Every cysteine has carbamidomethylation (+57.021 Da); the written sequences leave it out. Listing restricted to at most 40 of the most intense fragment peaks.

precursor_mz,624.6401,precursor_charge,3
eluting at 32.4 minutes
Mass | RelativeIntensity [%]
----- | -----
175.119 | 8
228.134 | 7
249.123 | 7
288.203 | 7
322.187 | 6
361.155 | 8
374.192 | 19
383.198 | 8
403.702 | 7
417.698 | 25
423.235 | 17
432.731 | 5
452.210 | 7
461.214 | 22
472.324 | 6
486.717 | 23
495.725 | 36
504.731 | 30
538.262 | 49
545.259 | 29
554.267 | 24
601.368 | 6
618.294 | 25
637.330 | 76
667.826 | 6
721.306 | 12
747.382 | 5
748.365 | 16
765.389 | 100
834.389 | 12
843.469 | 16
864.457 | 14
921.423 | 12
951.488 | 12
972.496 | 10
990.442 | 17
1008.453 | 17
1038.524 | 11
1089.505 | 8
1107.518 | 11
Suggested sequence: GPHHYELSSVQVDTFR
Conf.: confident, 99%
Other possibilities: nothing close
PTMs: none
Formula: C83H122N24O26
Mass error: +1.2 ppm
Intensity explained: 90%
Observed mass: 1870.898 Da
Ion assignments:
- y6, 765.389
- y5, 637.330
- y4, 538.262
- b9-18^2, 495.725
- b9^2, 504.731
- b10-18^2, 545.259
- b11^2, 618.294
- b7^2, 417.698
- b10^2, 554.267
- b8^2, 461.214
- y6-18^2, 374.192
- b9, 1008.453
- y3, 423.235
- b9-18, 990.442
- y6-17, 748.365
- y7, 864.457
- b7, 834.389
- y8, 951.488
- b6, 721.306
- b8, 921.423
- b10, 1107.518
- y9, 1038.524
- y6^2, 383.198
- y1, 175.119
- b6^2, 361.155
- b10-18, 1089.505
- int. TF, 249.123
- b8-18^2, 452.210
- int. VQ, 228.134
- b12^2, 667.826
- y2, 322.187
- y7^2, 432.731
- y6-18, 747.382

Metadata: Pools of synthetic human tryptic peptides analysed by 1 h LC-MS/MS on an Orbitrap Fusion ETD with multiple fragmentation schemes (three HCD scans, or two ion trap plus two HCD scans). Conditions of this sample: run type: standard. How were the ions fragmented? By HCD. The peptides are synthetic standards.